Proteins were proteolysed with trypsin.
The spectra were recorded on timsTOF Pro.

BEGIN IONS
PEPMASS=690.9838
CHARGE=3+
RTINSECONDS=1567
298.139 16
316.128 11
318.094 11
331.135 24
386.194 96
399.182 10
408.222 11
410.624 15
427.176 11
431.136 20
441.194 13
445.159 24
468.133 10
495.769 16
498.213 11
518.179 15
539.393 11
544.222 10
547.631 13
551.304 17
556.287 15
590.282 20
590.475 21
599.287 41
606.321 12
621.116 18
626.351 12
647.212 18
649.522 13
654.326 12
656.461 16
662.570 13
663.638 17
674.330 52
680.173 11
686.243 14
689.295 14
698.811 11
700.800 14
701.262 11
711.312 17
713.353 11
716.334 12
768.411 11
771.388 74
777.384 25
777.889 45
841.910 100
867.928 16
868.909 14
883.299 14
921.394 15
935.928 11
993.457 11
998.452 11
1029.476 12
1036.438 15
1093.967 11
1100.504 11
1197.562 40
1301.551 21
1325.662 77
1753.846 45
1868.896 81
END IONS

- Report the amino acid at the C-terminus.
  It is lysine (K).

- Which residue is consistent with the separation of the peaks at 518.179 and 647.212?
  For a gap of 129.033, the match is glutamate (E), with residue mass 129.043.

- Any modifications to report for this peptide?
  No, none to report.

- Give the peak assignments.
  674.33 [y6+]; 771.39 [y7+]; 386.19 [y7++]; 1029.48 [y9+]; 1100.50 [y10+]; 1197.56 [y11+]; 599.29 [y11++]; 1325.66 [y12+]; 777.38 [y14++]; 841.91 [y15++]; 1753.85 [y16+]; 1868.90 [y17+]; 318.09 [b3+]; 518.18 [b5+]; 647.21 [b6+]; 590.28 [y11-H2O++]; 654.33 [y12-H2O++]; 868.91 [y16-NH3++]; 298.14 [internal PAE]; 445.16 [internal DAEE]; 777.89 [y14++ isotope]

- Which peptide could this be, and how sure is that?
  1. SDDAEEVKPAEEPPTAEEK (confident)

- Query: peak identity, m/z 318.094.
  You are looking at b3+ at m/z 318.094, which corresponds to the first 3 residues (SDD), charge 1+.

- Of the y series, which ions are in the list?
  y6, y7, y9, y10, y11, y12, y14, y15, y16 and y17.

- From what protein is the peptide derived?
  Hypoxia up-regulated protein 1 (A0A8C1SUN1, Cyprinus carpio), residues 927 to 945 (not unique: other genes encoding it, 2).